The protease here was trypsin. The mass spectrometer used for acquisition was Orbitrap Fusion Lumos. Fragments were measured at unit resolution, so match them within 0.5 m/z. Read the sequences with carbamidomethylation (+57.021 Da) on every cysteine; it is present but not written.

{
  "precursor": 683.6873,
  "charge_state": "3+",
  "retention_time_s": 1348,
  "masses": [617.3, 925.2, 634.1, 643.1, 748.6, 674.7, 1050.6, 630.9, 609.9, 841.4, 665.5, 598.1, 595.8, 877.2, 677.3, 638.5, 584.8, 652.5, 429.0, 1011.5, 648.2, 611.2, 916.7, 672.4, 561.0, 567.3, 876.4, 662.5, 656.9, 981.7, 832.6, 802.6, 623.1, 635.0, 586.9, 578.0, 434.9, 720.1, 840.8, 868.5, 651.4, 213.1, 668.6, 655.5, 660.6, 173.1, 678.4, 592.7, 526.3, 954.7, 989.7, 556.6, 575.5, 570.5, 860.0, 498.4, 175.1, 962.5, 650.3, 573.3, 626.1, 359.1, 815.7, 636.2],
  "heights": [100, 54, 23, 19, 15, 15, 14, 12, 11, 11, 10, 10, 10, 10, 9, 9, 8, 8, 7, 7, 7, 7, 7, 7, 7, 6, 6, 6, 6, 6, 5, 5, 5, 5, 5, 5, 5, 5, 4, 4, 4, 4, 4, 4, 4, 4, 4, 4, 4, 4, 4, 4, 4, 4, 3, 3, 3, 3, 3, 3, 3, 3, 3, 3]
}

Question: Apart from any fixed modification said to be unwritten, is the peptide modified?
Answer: No, none to report.

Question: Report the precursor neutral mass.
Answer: Multiplying (m/z − 1.00728) by 3 gives a neutral mass of 2048.040 Da.

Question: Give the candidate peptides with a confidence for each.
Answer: TVPAGKGDQIVDAHREEAR, 99%

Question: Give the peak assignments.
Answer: 173.1 -> a2, 175.1 -> y1, 584.8 -> y16^3, 598.1 -> y10^2, 617.3 -> y17^3, 662.5 -> y11^2, 720.1 -> y12^2, 748.6 -> y13^2, 841.4 -> y15^2, 868.5 -> y7, 925.2 -> y17^2

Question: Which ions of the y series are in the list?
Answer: y1, y7, y10, y11, y12, y13, y15, y16 and y17.

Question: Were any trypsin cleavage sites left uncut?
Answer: The number of missed sites is 2: after K6 and R15.